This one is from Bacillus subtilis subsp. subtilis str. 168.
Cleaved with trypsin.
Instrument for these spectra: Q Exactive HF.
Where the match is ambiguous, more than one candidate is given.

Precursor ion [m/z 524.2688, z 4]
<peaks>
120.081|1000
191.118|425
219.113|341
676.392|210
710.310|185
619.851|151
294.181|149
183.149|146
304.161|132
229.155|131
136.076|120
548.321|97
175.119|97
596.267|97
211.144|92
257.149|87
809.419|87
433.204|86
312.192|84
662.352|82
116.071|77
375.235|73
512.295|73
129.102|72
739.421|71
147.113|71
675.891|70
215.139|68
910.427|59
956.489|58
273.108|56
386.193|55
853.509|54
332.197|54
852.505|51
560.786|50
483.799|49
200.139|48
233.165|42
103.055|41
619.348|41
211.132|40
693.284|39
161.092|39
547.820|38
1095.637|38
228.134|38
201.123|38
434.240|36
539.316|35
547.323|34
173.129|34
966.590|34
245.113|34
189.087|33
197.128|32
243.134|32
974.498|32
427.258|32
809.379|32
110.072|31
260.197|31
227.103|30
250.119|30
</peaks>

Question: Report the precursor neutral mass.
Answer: 2093.046 Da, the result of (m/z minus 1.00728) times 4.

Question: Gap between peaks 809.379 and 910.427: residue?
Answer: The separation is 101.048, consistent with threonine (T) at residue mass 101.048.

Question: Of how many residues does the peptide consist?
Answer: 17 residues long.

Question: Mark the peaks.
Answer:
y1 175.119
y2 304.161
y3 433.204
y4 596.267
y5 710.310
y6 809.379
y7 910.427
y9^2 560.786
b2 227.103
b8 974.498
y5-NH3 693.284
b4-H2O 434.240
b5-H2O 547.323
b6-H2O 662.352
b7-H2O 809.419
b8-H2O 956.489
int. PLT-H2O 294.181
int. PLT 312.192
imm. F 120.081
imm. Y 136.076

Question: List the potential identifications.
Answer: EPKPLDFFPLTVNYEER
Confidence in the match: very strong
Lower-ranked matches: none

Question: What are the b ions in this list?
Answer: b2 and b8.

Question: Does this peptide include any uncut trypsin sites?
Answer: No missed cleavages.

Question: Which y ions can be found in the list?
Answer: y1, y2, y3, y4, y5, y6, y7 and y9.